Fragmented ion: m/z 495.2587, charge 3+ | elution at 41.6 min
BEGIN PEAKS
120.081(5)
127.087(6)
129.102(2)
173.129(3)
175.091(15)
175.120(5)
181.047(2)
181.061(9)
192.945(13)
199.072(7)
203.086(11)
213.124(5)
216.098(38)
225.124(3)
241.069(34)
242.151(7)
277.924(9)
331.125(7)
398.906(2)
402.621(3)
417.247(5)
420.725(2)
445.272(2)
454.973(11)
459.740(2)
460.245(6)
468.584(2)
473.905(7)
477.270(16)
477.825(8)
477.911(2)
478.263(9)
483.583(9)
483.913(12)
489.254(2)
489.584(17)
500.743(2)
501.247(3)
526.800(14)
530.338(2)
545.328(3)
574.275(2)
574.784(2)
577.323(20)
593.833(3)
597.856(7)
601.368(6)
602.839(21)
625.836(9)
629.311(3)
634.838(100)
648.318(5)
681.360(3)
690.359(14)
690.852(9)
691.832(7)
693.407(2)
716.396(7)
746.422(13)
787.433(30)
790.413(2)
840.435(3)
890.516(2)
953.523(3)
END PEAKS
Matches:
* SQDTVLM(ox)NLYKR (99%)
Chemical formula: C63H106N18O21S
Calculated monoisotopic mass: 1482.7501 Da
Mass error: +2.8 ppm
Explained intensity: 47%
Bonds covered: 7 of 11
Source protein: Pre-rRNA-processing protein TSR1 homolog (TSR1, Q2NL82)
Residues: 761-772
Species: Homo sapiens
Measured neutral mass: 1482.754 Da
Order not shown by the fragments: S1-Q2, N8-K11
Peaks accounted for:
BEGIN PEAKS
120.081(5) = unknown
127.087(6) = unknown
129.102(2) = unknown
173.129(3) = unknown
175.091(15) = unknown
175.120(5) = y1+
181.047(2) = unknown
181.061(9) = unknown
192.945(13) = unknown
199.072(7) = b2-NH3+
203.086(11) = unknown
213.124(5) = unknown
216.098(38) = b2+
225.124(3) = unknown
241.069(34) = unknown
242.151(7) = unknown
277.924(9) = unknown
331.125(7) = b3+
398.906(2) = unknown
402.621(3) = unknown
417.247(5) = unknown
420.725(2) = y6++
445.272(2) = unknown
454.973(11) = unknown
459.740(2) = unknown
460.245(6) = unknown
468.584(2) = unknown
473.905(7) = unknown
477.270(16) = y7++
477.825(8) = unknown
477.911(2) = unknown
478.263(9) = unknown
483.583(9) = unknown
483.913(12) = unknown
489.254(2) = prec-H2O+++
489.584(17) = prec-NH3+++
500.743(2) = unknown
501.247(3) = unknown
526.800(14) = y8++
530.338(2) = unknown
545.328(3) = y9-CH4SO++
574.275(2) = unknown
574.784(2) = unknown
577.323(20) = y9++
593.833(3) = unknown
597.856(7) = unknown
601.368(6) = unknown
602.839(21) = y10-CH4SO++
625.836(9) = y10-H2O++
629.311(3) = unknown
634.838(100) = y10++
648.318(5) = unknown
681.360(3) = unknown
690.359(14) = y11-NH3++
690.852(9) = unknown
691.832(7) = unknown
693.407(2) = y5+
716.396(7) = unknown
746.422(13) = unknown
787.433(30) = unknown
790.413(2) = unknown
840.435(3) = y6+
890.516(2) = unknown
953.523(3) = y7+
END PEAKS

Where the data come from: The sample originates from Homo sapiens. Cleaved with trypsin. Fragmentation by HCD.